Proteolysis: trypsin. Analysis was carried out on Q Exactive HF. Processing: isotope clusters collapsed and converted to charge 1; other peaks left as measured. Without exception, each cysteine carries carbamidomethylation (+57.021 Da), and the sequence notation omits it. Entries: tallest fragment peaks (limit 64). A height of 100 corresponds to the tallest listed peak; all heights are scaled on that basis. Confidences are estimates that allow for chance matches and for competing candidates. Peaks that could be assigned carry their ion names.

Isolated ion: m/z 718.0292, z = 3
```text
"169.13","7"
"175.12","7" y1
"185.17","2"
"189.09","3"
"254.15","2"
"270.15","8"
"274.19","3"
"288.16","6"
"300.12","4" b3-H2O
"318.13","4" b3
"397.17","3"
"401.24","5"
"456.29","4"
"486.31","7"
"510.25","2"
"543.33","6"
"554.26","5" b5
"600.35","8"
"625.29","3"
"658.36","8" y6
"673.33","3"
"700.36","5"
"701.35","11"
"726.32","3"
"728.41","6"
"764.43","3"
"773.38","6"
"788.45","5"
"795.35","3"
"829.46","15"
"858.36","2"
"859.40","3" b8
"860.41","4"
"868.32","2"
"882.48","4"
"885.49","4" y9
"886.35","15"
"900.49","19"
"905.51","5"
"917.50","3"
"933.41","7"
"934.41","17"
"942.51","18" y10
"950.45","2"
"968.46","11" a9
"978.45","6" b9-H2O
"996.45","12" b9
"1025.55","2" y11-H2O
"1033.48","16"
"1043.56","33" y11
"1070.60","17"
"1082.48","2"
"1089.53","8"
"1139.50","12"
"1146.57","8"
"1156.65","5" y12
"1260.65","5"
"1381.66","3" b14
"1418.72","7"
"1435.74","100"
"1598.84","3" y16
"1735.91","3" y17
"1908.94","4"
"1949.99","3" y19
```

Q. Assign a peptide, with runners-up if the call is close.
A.
* TTDVHAFSHITGGGLANNLAR - 90%
Probably co-isolated: VCHLDTCPVGIATQNPTLR (3+), giving b3 397.17, y4 486.31, b4 510.25, y5 600.35, b6 726.32, y6 728.41, y7 829.46, b7 886.35, y8 900.49, y10 1070.60, b9 1082.48, b10 1139.50